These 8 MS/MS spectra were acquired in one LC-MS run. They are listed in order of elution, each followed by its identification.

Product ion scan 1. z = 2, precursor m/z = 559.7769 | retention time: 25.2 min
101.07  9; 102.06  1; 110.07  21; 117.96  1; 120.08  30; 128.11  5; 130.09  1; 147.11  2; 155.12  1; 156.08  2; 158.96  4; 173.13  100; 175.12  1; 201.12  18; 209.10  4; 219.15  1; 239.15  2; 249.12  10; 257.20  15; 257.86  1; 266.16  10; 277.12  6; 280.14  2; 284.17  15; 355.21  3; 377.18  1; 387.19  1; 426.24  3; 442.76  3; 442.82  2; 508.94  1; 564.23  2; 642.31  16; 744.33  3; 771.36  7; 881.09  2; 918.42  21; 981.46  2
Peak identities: y1 147.11, y2 284.17, y3 355.21, y4 426.24, y6 642.31, y7 771.36, y8 918.42, b2 201.12, y1-NH3 130.09, y2-H2O 266.16, y7-H2O 2+ 377.18, a2 173.13, int AH 209.10, int FE-CO 249.12, int FE 277.12, int AAH 280.14, imm(E) 102.06, imm(H) 110.07, imm(F) 120.08
Call: TVFESEAAHK (near certain, 99%)
Molecular formula: C49H75N13O17; Calculated monoisotopic mass: 1117.5404 Da; Source protein: Alpha-D-phosphohexomutase alpha/beta/alpha domain-containing protein (HMPREF9195_00290, A0AA87TH41); Measured neutral mass: 1117.539 Da; Order taken from the database: T1-V2, S5-E6

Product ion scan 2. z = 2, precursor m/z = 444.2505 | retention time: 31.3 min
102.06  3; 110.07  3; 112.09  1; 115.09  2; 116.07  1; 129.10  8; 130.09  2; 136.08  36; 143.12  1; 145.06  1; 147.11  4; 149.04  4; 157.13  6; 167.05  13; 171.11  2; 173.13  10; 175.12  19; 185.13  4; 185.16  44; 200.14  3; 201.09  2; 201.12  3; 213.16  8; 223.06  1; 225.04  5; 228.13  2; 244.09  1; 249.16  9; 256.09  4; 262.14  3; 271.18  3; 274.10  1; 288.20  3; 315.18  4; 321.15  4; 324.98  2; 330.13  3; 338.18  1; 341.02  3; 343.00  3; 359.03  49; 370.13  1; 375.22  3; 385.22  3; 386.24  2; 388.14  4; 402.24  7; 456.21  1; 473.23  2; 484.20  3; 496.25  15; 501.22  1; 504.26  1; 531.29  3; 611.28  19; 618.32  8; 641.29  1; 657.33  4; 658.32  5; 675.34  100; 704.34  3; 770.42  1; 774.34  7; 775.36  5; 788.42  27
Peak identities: y1 175.12, y2 288.20, y3 402.24, y4 531.29, y5 618.32, y6 675.34, y7 788.42, b2 213.16, y2-NH3 271.18, y3-NH3 385.22, y6-H2O 657.33, y6-NH3 658.32, y7-H2O 770.42, a2 185.16, int LG-CO 143.12, int GS 145.06, int LG 171.11, int NI-CO 200.14, int NI 228.13, int EN 244.09, int GSE-H2O 256.09, int GSE 274.10, int GSEN 388.14, imm(E) 102.06, imm(R-NH3) 112.09
Call: VLGSENIR (near certain, 99%)
Molecular formula: C37H66N12O13; Calculated monoisotopic mass: 886.4872 Da; Source protein: Beta sliding clamp (HMPREF9195_00790, A0AA87TFA2); Measured neutral mass: 886.486 Da; Order taken from the database: none

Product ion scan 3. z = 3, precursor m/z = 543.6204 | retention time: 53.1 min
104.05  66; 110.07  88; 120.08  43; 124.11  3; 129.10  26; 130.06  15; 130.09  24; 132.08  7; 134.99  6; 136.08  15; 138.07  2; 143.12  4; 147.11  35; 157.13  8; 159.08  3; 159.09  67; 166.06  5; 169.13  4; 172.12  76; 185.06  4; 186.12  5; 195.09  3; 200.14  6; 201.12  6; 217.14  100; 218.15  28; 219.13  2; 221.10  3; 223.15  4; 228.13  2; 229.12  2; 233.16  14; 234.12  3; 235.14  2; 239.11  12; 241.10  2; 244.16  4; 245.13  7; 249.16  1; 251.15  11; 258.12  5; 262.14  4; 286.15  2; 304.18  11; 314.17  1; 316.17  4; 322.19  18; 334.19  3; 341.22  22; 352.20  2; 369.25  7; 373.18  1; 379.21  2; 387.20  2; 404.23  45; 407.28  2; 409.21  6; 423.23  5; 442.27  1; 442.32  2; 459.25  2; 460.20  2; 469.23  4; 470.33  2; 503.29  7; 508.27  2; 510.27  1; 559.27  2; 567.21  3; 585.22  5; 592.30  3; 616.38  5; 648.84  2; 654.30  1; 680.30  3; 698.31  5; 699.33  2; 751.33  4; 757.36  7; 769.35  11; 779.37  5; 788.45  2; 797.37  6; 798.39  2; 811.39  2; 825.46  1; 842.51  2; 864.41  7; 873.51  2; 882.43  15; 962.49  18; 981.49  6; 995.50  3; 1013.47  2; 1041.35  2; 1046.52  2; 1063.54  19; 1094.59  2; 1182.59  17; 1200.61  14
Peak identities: y1 147.11, y2 218.15, y3 404.23, y4 503.29, y5 616.38, y9 962.49, y10 1063.54, y11 1200.61, b2 245.13, b3 316.17, b6 2+ 334.19, b10 1013.47, y1-H2O 129.10, y1-NH3 130.09, y2-H2O 200.14, y2-NH3 201.12, y3-NH3 387.20, y10-NH3 1046.52, y11-H2O 1182.59, y12-NH3 2+ 648.84, a2 217.14, int HT-H2O 221.10, int LH-CO 223.15, int DL 229.12, int HT 239.11, int LH 251.15, int WA 258.12, int VW 286.15, int ALH 322.19, int LHT 352.20, int ALHT 423.23, imm(M) 104.05, imm(H) 110.07, imm(W) 159.09
Call: MIALHTSGSDLVWAK (near certain, 99%)
Molecular formula: C73H117N19O21S; Calculated monoisotopic mass: 1627.8392 Da; Measured neutral mass: 1627.839 Da; Order taken from the database: M1-I2, S7-D10

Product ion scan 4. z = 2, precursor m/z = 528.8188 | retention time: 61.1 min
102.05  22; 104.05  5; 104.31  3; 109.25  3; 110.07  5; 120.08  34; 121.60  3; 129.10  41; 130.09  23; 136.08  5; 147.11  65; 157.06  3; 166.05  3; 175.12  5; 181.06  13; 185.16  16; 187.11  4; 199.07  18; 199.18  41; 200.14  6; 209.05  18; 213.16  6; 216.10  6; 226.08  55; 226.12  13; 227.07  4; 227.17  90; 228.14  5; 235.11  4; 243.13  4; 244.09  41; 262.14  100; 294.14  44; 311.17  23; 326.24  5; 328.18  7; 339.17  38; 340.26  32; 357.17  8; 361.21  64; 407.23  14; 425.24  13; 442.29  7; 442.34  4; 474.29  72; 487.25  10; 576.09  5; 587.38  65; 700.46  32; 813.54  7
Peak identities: y1 147.11, y2 262.14, y3 361.21, y4 474.29, y5 587.38, y6 700.46, y7 813.54, b2 244.09, b3 357.17, y1-H2O 129.10, y1-NH3 130.09, b2-H2O 226.08, b2-NH3 227.07, b3-H2O 339.17, a1 102.05, a2 216.10, int LV-CO 185.16, int LL-CO 199.18, int LV 213.16, int LL 227.17, int ILV 326.24, int LVD 328.18, int LLI 340.26
Call: ENLLILVDK (near certain, 99%)
Molecular formula: C48H85N11O15; Calculated monoisotopic mass: 1055.6227 Da; Source protein: D-alanyl-D-alanine carboxypeptidase-like core domain-containing protein (HMPREF9195_01706, A0AA87NRB9); Measured neutral mass: 1055.623 Da; Order taken from the database: E1-N2

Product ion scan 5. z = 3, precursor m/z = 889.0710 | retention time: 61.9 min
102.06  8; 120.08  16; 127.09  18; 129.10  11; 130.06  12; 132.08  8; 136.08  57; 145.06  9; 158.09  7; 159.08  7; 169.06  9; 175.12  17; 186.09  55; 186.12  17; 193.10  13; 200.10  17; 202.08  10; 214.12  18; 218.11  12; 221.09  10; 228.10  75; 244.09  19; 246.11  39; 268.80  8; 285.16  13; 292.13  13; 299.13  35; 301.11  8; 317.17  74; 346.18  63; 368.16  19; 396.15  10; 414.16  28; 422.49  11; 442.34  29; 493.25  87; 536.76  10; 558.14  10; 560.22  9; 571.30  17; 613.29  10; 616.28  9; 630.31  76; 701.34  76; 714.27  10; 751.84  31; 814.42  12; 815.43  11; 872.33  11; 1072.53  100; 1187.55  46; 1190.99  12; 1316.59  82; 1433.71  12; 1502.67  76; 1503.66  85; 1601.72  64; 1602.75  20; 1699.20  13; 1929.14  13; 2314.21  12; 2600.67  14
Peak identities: y1 175.12, y4 346.18, y5 493.25, y6 630.31, y7 701.34, y8 814.42, y11 1072.53, y11 2+ 536.76, y12 1187.55, y13 1316.59, y14 1502.67, y14 2+ 751.84, y15 1601.72, b2 145.06, b3 246.11, b6 560.22, y1-NH3 158.09, y6-NH3 613.29, b3-H2O 228.10, b4-H2O 299.13, b5-NH3 414.16, a3 218.11, int AN 186.09, int NV-CO 186.12, int GY-CO 193.10, int NV 214.12, int GY 221.09, int NE 244.09, int ANV 285.16, int GYA 292.13, imm(E) 102.06, imm(F) 120.08, imm(Y) 136.08
Call: SGTANEGYANVVWEDSGNLAHFGGGR (near certain, 99%)
Molecular formula: C114H165N35O40; Calculated monoisotopic mass: 2664.1953 Da; Source protein: Flagellar hook-associated protein 1 (HMPREF9195_00146, A0AA87TG18); Measured neutral mass: 2664.191 Da; Order taken from the database: S1-G2, A4-E6, G7-V11, S16-N18

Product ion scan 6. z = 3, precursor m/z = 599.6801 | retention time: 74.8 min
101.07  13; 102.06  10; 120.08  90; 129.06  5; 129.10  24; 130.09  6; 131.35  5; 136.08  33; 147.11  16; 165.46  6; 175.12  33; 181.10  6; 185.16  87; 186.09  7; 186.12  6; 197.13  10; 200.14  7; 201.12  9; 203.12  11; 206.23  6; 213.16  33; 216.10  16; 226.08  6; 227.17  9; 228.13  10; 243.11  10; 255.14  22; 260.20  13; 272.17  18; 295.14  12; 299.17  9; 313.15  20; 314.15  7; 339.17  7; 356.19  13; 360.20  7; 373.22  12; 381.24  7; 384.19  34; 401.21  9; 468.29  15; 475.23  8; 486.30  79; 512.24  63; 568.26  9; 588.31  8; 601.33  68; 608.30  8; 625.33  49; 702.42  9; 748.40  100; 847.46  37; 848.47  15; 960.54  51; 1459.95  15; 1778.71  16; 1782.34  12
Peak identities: y1 175.12, y2 272.17, y3 373.22, y4 486.30, y5 601.33, y6 748.40, y7 847.46, y8 960.54, b2 213.16, y2-NH3 255.14, y3-NH3 356.19, y4-H2O 468.29, a2 185.16, int NA 186.09, int VP 197.13, int TN 216.10, int IL 227.17, int PTN-H2O 295.14, int PTN 313.15, int NAQ 314.15, int PTNA 384.19, int PTNAQ 512.24, int PTNAQI 625.33, imm(Q) 101.07, imm(F) 120.08
Call: IVPTNAQILVFDLTPR (near certain, 99%)
Molecular formula: C83H137N21O23; Calculated monoisotopic mass: 1796.0196 Da; Source protein: Band 7 domain-containing protein (HMPREF9195_01423, A0AA87NLM6); Measured neutral mass: 1796.018 Da; Order taken from the database: I1-V2, P3-I8

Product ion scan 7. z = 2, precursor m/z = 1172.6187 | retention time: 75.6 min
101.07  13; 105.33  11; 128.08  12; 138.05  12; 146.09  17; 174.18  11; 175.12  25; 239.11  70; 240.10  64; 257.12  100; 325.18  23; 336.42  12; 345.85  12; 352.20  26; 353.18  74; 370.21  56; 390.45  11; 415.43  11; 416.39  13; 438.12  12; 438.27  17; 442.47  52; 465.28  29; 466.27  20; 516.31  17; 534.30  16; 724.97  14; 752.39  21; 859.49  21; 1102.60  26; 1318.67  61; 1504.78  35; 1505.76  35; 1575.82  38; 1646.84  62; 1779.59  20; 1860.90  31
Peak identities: y1 175.12, y4 516.31, y7 859.49, y10 1102.60, y12 1318.67, y14 1504.78, y15 1575.82, y16 1646.84, b2 257.12, b3 370.21, b2-H2O 239.11, b2-NH3 240.10, b3-H2O 352.20, b3-NH3 353.18, b4-H2O 465.28, b4-NH3 466.27, b7-NH3 752.39, a1 101.07
Call: QQIISQAASVSETAATIEEIVR (very likely, 90%)
Molecular formula: C99H170N28O37; Calculated monoisotopic mass: 2343.2282 Da; Source protein: Methyl-accepting transducer domain-containing protein (HMPREF9195_00883, A0AA87TFC8); Measured neutral mass: 2343.223 Da; Order taken from the database: I4-Q6, S9-V10, S11-E12, T13-A15, T16-E18, E19-V21

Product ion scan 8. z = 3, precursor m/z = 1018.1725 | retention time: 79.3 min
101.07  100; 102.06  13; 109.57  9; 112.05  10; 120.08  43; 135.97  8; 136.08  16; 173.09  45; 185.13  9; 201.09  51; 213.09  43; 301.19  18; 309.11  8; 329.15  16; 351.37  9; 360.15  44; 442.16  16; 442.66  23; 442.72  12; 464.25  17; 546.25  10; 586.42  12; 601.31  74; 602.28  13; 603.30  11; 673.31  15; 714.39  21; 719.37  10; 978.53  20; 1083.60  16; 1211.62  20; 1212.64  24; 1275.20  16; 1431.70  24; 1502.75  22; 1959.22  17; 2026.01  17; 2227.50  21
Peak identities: y3 301.19, y4 464.25, y5 601.31, y6 714.39, y10 1083.60, y15 1502.75, b2 201.09, b3 329.15, a2 173.09, int PDF 360.15, int PDFIE 602.28, imm(Q) 101.07, imm(E) 102.06, imm(F) 120.08, imm(Y) 136.08
Call: AEQPDFIEASFTTIAGYGANAAIIHYGPK (very likely, 90%)
Molecular formula: C140H206N34O43; Calculated monoisotopic mass: 3051.4978 Da; Source protein: Xaa-Pro aminopeptidase (HMPREF9195_01675, A0AA87NM14); Measured neutral mass: 3051.496 Da; Order taken from the database: A1-E2, P4-I14, A15-A19, N20-I23, G27-K29

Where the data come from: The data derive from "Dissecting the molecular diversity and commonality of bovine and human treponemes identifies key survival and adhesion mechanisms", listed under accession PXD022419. The sample: material: cell pellet. The protease used was trypsin. Measurements were performed with Q Exactive as the instrument.